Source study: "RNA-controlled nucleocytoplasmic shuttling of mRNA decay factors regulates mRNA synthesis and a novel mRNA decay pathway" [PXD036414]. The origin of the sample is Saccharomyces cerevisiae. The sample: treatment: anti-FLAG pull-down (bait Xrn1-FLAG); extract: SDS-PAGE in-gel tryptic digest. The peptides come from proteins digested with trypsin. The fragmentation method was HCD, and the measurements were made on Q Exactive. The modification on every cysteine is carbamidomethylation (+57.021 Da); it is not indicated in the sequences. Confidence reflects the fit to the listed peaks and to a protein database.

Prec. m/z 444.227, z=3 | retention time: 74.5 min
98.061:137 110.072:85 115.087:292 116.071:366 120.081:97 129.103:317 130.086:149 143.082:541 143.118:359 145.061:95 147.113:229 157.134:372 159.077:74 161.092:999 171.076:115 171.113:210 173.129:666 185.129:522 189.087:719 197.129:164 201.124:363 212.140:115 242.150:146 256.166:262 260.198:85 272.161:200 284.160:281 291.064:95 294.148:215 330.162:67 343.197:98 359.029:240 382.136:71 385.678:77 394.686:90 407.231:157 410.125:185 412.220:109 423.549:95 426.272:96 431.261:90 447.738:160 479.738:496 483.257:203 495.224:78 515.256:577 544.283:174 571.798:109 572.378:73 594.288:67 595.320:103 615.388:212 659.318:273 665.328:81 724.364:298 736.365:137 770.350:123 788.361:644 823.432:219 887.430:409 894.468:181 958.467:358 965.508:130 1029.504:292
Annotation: 147.11 = y1+ +K | 294.15 = y2+ +M(+15.99) | 407.23 = y3+ +I | 659.32 = y5+ +DH | 330.16 = y5++ | 788.36 = y6+ +E | 394.69 = y6++ | 887.43 = y7+ +V | 958.47 = y8+ +A | 479.74 = y8++ | 1029.50 = y9+ +A | 515.26 = y9++ | 571.80 = y10++ +I | 189.09 = b2+ +TS | 129.10 = y1-H2O+ | 130.09 = y1-NH3+ | 595.32 = y5-CH4SO+ | 724.36 = y6-CH4SO+ | 770.35 = y6-H2O+ | 385.68 = y6-H2O++ | 823.43 = y7-CH4SO+ | 894.47 = y8-CH4SO+ | 447.74 = y8-CH4SO++ | 965.51 = y9-CH4SO+ | 483.26 = y9-CH4SO++ | 171.08 = b2-H2O+ | 284.16 = b3-H2O+ | 161.09 = a2+ | 115.09 = int(AA-CO) | 143.08 = int(AA) | 143.12 = int(AV-CO) | 157.13 = int(IA-CO) | 171.11 = int(AV) | 173.13 = int(SI-CO) | 185.13 = int(IA) | 201.12 = int(SI) | 242.15 = int(AAV) | 256.17 = int(IAA) | 272.16 = int(SIA) | 343.20 = int(SIAA) | 382.14 = int(EDH) | 495.22 = int(EDHI) | 110.07 = H immonium
Proposed peptide: TSIAAVEDHIM(+15.99)K
Probability correct: 99%
Modified residues: oxidation on M11 | Chemical formula: C56H95N15O20S | Share of listed intensity explained: 81% | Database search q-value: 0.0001 | Organism: Saccharomyces cerevisiae